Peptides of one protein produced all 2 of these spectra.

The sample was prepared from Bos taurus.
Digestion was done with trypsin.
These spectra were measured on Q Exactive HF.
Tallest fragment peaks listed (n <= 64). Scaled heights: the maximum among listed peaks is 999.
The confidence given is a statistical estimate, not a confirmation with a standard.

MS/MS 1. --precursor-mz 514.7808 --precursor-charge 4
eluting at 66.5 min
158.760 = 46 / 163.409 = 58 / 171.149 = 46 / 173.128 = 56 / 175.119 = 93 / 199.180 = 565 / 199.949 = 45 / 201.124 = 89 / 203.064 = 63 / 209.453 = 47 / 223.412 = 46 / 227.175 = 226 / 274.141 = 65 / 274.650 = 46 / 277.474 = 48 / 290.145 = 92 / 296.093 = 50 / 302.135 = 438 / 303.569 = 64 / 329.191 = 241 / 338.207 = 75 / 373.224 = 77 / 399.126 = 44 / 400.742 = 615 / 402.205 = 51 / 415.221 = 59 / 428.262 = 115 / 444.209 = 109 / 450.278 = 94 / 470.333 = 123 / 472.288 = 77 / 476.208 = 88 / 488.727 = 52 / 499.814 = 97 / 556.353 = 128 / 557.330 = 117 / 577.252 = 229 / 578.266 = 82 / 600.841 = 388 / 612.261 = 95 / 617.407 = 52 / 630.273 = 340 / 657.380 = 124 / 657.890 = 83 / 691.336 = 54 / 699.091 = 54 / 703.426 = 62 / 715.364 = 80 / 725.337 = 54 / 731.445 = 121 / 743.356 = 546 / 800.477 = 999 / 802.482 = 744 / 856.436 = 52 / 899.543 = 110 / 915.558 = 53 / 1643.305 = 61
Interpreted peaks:
y1 +R: 175.119
y3 +PG: 329.191
y4 +V: 428.262
y5 +K: 556.353
y6 +F: 703.426
y7 +P: 800.477
y7++: 400.742
y8 +V: 899.543
y8++: 450.278
y9++ +V: 499.814
y10++ +D: 557.330
y11++ +S: 600.841
y12++ +L: 657.380
b4: 444.209
b6 +EG: 630.273
b7 +L: 743.356
b8 +L: 856.436
b6-H2O: 612.261
b7-H2O: 725.337
a7: 715.364
int(LS-CO): 173.128
int(LL-CO): 199.180
int(LS): 201.124
int(SD): 203.064
int(LL): 227.175
int(SDV): 302.135
int(PFK): 373.224
int(LSDV): 415.221
int(VPFK): 472.288
Leading candidate: KAQ[Deamidated]DEGLLSDVVPFKVPGR (85%) / other (15%)

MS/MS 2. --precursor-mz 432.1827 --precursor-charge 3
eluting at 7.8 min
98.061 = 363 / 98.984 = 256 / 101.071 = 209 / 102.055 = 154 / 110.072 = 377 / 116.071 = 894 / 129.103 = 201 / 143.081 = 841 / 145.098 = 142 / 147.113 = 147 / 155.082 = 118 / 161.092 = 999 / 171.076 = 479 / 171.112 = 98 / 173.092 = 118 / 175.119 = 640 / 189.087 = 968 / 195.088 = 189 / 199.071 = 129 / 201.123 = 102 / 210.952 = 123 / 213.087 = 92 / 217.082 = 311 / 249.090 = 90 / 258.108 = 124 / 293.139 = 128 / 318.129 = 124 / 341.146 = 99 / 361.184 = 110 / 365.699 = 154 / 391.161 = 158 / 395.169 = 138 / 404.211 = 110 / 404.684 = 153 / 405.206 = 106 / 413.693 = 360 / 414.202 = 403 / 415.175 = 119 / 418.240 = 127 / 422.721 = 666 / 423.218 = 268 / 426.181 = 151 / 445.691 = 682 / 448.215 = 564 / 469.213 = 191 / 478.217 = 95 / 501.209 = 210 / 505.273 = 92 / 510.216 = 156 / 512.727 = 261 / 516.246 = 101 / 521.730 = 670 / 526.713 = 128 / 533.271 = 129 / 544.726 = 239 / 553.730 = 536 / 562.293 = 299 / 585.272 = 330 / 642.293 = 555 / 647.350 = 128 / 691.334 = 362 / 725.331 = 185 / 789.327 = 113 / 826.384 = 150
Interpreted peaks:
y1 +R: 175.119
y3 +AD: 361.184
y4 +S: 448.215
y5 +H: 585.272
y5++: 293.139
y6 +G: 642.293
y7 +M[Oxidation]: 789.327
y7++: 395.169
y8++ +T: 445.691
y9++ +E: 510.216
y10++ +S: 553.730
b2 +ST: 189.087
y7-CH4SO: 725.331
y8-CH4SO: 826.384
y8-CH4SO++: 413.693
y9-CH4SO++: 478.217
y9-H2O++: 501.209
y10-CH4SO++: 521.730
y10-H2O++: 544.726
b2-H2O: 171.076
b3-H2O: 258.108
a2: 161.092
precursor-H2O+++: 426.181
int(GH): 195.088
int(SE-H2O): 199.071
int(SE): 217.082
int(TM[Oxidation]): 249.090
int(TSE): 318.129
imm(E): 102.055
imm(H): 110.072
Leading candidate: STSETM[Oxidation]GHSADR (99%)

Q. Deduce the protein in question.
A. Trifunctional enzyme subunit beta, mitochondrial (HADHB, O46629).

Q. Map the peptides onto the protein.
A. STSETMGHSADR (219-230), KAQDEGLLSDVVPFKVPGR (255-273).

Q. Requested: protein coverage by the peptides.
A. 7% of the sequence (31 out of 475 residues).